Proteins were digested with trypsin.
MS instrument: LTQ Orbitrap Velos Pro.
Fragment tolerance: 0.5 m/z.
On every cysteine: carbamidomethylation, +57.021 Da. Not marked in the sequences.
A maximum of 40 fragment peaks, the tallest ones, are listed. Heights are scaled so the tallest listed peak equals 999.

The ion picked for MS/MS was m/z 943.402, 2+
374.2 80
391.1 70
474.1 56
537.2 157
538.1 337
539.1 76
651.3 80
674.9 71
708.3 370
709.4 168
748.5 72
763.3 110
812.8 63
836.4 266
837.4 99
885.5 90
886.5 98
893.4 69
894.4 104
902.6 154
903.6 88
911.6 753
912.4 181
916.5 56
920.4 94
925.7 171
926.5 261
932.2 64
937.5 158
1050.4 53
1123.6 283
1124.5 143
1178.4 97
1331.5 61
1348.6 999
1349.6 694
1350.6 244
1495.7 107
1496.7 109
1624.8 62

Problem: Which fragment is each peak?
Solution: 391.1 = b3, 537.2 = y4, 538.1 = b4, 539.1 = b4 iso1, 651.3 = y5, 674.9 = y11^2+, 708.3 = y6, 709.4 = y6 iso1, 748.5 = y12^2+, 763.3 = b6, 812.8 = y13^2+, 836.4 = y7, 837.4 = y7 iso1, 886.5 = y14^2+, 920.4 = y8-17, 932.2 = b7-17, 937.5 = y8, 1050.4 = b8, 1123.6 = y9, 1124.5 = y9 iso1, 1178.4 = b9, 1348.6 = y11, 1495.7 = y12, 1496.7 = y12 iso1, 1624.8 = y13

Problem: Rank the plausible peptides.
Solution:
#1 NM(+15.99)EM(+15.99)PQWTQGNYQAR [high, 99%]

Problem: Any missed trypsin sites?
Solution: No site was missed.

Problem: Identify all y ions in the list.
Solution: y4, y5, y6, y7, y8, y9, y11, y12, y13 and y14.